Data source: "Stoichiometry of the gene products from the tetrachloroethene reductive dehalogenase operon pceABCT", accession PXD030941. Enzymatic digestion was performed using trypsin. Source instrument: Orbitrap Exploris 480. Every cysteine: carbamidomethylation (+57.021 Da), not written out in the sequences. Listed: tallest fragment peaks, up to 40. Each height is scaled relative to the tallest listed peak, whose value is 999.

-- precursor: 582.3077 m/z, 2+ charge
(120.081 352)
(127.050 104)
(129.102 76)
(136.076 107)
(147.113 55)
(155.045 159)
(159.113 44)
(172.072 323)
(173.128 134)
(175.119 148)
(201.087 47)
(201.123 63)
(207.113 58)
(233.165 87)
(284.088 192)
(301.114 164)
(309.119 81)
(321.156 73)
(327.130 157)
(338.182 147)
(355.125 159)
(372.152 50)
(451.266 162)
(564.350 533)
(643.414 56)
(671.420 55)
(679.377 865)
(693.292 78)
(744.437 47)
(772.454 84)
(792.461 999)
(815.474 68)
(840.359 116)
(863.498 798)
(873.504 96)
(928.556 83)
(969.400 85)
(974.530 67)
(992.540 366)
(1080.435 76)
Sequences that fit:
  GNEALDLIYR, probability 99%
PTMs: none | Formula: C51H82N14O17 | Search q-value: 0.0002 | Stretches of unproven order: G1-N2
Explained peaks: 175.119 [y1], 338.182 [y2], 451.266 [y3], 564.350 [y4], 679.377 [y5], 792.461 [y6], 863.498 [y7], 992.540 [y8], 172.072 [b2], 301.114 [b3], 372.152 [b4], 321.156 [y2-NH3], 974.530 [y8-H2O], 155.045 [b2-NH3], 284.088 [b3-NH3], 355.125 [b4-NH3], 201.087 [int(EA)], 136.076 [imm Y]